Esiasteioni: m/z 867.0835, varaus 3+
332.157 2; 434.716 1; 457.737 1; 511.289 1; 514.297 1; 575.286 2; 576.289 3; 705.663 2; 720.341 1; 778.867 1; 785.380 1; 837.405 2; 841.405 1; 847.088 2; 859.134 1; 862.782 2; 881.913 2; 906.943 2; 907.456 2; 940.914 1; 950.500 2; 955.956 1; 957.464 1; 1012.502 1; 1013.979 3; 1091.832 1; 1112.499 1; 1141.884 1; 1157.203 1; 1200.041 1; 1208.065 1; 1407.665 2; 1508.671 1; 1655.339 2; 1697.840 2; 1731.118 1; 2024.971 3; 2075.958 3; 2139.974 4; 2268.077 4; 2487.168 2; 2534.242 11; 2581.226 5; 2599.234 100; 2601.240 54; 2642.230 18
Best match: AIM(+15.99)KDPDDHTVC(+57.02)HLLFANQTEK, probability 90%
Modified residues: oxidation on M3 and carbamidomethylation on C12
Theoretical neutral mass: 2598.2207 Da
Mass error: +3.1 ppm
Explained intensity: 49%
Protein: NADH-cytochrome b5 reductase 3 (CYB5R3, P00387)
Location: 193-214
Neutral mass: 2598.229 Da
Order taken from the database: A1-I2, P6-D7, H9-L14, F16-K22
Matched peaks: 837.405: y7; 950.500: y8; 1697.840: y14; 906.943: y15²⁺; 2024.971: y17; 2139.974: y18; 2268.077: y19; 1208.065: y20²⁺; 332.157: b3; 575.286: b5; 881.913: b15²⁺; 955.956: y16-NH3²⁺; 511.289: b5-CH4SO; 2599.234: precursor

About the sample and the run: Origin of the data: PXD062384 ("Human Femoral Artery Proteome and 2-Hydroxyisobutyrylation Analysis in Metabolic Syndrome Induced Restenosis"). Sample origin: Homo sapiens. Digestion protease: trypsin. MS used: timsTOF Pro. Charge deconvolution was applied to those fragments whose charge was readable.